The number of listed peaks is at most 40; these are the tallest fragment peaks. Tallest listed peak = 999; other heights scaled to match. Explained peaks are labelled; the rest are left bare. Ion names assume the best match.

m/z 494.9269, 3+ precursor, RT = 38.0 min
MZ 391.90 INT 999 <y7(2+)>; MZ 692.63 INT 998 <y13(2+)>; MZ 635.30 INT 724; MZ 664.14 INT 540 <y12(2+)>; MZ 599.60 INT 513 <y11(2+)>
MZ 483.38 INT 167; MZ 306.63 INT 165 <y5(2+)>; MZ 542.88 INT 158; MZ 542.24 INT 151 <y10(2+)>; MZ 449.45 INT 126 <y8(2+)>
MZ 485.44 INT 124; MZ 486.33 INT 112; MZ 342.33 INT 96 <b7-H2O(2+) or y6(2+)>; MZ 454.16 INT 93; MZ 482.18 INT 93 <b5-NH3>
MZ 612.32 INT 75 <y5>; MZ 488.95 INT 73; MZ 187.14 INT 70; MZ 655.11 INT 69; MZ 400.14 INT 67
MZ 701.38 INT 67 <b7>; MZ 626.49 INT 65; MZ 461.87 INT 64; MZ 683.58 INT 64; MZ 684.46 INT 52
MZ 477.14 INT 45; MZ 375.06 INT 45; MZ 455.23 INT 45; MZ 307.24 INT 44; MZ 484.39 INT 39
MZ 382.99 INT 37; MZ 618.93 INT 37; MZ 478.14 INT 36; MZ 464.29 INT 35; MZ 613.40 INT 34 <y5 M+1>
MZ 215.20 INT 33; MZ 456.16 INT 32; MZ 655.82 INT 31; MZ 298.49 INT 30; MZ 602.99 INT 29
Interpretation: VGENVSDVAPSRPR - 99%
PTMs: none
Molecular formula: C61H103N21O22
Intensity explained: 61%
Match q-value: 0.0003
Precursor neutral mass: 1481.759 Da
Order taken from the database: V5-S6, V8-A9, P10-R14

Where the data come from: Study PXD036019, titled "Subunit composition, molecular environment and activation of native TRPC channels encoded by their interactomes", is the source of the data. Organisms in this study: Mus musculus and Rattus norvegicus. Sample details: material: brain plasma membrane-enriched fraction; extract: solubilised in ComplexioLyte CL-91. Cleavage enzyme: trypsin. Fragment masses are of low resolution, good to about 0.5 m/z.